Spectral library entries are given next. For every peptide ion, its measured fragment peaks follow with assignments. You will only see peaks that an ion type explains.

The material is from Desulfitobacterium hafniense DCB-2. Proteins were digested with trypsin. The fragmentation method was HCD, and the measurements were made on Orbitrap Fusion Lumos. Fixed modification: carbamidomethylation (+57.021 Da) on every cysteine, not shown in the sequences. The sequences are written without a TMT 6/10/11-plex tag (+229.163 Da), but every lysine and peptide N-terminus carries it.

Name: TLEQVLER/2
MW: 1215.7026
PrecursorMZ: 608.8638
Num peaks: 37
101.072 51 Imm-Q
102.056 41 Imm-E
112.088 39 Imm-R-NH3
158.094 110 y1-NH3+
175.120 774 y1+
215.141 88 internal LE-CO
228.136 38 internal QV
230.172 372 whole tag
240.100 55 internal EQ-H2O
243.136 129 internal LE
258.111 76 internal EQ
287.138 113 y2-NH3+
303.226 108 a1+
304.164 76 y2+
331.221 226 b1+
339.169 35 internal EQV-H2O
357.180 44 internal EQV
371.196 90 internal LEQ
400.223 109 y3-NH3+
416.311 51 a2+
417.249 74 y3+
444.306 233 b2+
470.265 51 internal LEQV
516.318 60 y4+
545.355 79 a3+
573.350 571 b3+
599.859 70 precursor-H2O++
627.352 49 y5-NH3+
644.378 230 y5+
673.415 138 a4+
701.409 999 b4+
772.483 133 a5+
773.422 129 y6+
800.479 566 b5+
886.507 227 y7+
913.564 173 b6+
1042.603 99 b7+
Chance of being right: 0.99